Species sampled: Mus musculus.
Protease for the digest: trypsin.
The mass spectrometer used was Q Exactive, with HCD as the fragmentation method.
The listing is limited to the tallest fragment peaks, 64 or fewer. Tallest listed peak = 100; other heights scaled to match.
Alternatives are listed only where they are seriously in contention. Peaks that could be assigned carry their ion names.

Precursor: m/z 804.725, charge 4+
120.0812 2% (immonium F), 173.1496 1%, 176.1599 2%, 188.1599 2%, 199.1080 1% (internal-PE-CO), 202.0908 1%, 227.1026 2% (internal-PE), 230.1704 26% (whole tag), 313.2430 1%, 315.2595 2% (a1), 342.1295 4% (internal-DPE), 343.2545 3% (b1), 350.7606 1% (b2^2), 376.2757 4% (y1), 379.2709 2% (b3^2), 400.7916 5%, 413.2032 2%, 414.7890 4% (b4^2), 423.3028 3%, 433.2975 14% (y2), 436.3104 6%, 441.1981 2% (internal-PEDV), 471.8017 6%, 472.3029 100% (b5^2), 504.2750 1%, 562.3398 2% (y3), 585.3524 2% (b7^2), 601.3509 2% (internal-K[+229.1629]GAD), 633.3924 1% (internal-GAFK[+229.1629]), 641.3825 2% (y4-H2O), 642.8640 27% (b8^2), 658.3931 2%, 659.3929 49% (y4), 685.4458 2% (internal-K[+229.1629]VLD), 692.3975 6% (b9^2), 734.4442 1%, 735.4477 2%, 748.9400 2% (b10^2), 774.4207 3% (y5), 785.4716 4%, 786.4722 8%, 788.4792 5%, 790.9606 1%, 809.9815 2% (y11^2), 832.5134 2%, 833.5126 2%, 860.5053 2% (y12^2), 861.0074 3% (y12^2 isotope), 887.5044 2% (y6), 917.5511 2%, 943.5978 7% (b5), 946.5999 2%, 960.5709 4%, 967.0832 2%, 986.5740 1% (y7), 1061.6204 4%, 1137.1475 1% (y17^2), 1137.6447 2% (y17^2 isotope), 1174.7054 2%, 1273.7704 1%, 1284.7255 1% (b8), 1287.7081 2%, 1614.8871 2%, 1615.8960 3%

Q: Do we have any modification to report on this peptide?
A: Yes, it carries a TMT 6/10/11-plex tag on the N-terminus, a TMT 6/10/11-plex tag on K2, a TMT 6/10/11-plex tag on K15 and a TMT 6/10/11-plex tag on K22.

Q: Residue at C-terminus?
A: Lysine (K).

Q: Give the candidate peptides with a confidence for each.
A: [+229.1629]-LK[+229.1629]GADPEDVITGAFK[+229.1629]VLDPEGK[+229.1629], very strong

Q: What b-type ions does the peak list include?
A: b1, b2, b3, b4, b5, b7, b8, b9 and b10.